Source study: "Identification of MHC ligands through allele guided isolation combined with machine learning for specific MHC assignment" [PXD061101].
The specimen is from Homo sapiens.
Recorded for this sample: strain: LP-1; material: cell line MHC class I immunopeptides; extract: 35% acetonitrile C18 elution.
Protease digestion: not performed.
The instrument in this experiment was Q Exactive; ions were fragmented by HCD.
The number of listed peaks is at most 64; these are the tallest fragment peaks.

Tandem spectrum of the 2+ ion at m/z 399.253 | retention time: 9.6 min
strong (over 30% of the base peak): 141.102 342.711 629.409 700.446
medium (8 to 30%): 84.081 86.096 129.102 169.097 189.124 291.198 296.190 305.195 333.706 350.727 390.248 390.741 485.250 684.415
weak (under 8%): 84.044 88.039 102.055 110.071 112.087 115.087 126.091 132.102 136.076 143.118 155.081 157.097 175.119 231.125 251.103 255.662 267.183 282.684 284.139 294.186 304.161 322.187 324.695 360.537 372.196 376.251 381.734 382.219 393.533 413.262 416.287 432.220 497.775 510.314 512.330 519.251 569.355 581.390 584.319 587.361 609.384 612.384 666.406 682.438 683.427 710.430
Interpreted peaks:
84.08 → Imm-K-NH3
86.10 → Imm-L/I
112.09 → Imm-R-NH3
129.10 → int(VG-CO)
132.10 → y1
141.10 → a2
157.10 → int(VG)
169.10 → b2
189.12 → y2
255.66 → b5 2+
296.19 → b6-H2O 2+
305.20 → b6 2+
333.71 → b7 2+
350.73 → y7 2+
382.22 → b4
390.25 → parent-H2O 2+
390.74 → parent-NH3 2+
413.26 → int(AGRK)
416.29 → y4
510.31 → b5
581.39 → a6
609.38 → b6
612.38 → y6-NH3
629.41 → y6
666.41 → b7
683.43 → y7-NH3
700.45 → y7
Top hit: PAGRKVGL [0.99]
Calculated mass: 796.4919 Da
Explained intensity: 65%
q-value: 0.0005
Source protein: Large ribosomal subunit protein uL2 (RPL8, P62917)
Position in protein: 230-237
Protein's organism: Homo sapiens